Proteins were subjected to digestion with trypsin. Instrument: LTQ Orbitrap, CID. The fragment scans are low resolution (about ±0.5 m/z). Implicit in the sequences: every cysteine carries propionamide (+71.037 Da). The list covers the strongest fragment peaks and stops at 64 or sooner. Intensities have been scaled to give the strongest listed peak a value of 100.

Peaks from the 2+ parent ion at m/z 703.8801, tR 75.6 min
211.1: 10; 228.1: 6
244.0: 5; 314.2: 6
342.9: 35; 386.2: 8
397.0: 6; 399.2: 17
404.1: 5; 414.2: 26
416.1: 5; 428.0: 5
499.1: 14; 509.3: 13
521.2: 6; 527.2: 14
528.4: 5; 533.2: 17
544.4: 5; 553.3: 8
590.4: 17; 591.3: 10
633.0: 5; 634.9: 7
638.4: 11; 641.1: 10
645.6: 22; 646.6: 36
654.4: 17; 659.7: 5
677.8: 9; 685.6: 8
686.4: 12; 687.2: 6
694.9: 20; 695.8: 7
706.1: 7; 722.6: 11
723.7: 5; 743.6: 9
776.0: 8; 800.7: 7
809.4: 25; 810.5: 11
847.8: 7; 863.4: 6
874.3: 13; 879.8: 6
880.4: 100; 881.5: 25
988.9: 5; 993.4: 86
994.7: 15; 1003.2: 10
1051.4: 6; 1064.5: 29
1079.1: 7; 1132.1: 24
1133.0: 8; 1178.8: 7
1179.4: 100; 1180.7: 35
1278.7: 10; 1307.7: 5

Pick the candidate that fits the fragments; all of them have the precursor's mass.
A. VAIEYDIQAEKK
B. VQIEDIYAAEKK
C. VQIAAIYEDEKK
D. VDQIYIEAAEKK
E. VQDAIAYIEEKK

E
Matched b and y ion counts: 7 for A, 8 for B, 8 for C, 8 for D and 18 for E.

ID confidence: 99%
Fragment ions:
- 211.1: b2-NH3
- 228.1: b2
- 342.9: b3
- 397.0: b4-NH3
- 404.1: y3
- 414.2: b4
- 509.3: b5-H2O
- 527.2: b5
- 528.4: b5+i
- 533.2: y4
- 590.4: y10^2
- 654.4: y11^2
- 694.9: prec-H2O^2
- 809.4: y6
- 810.5: y6+i
- 863.4: y7-NH3
- 874.3: b8
- 880.4: y7
- 881.5: y7+i
- 993.4: y8
- 1064.5: y9
- 1179.4: y10
- 1307.7: y11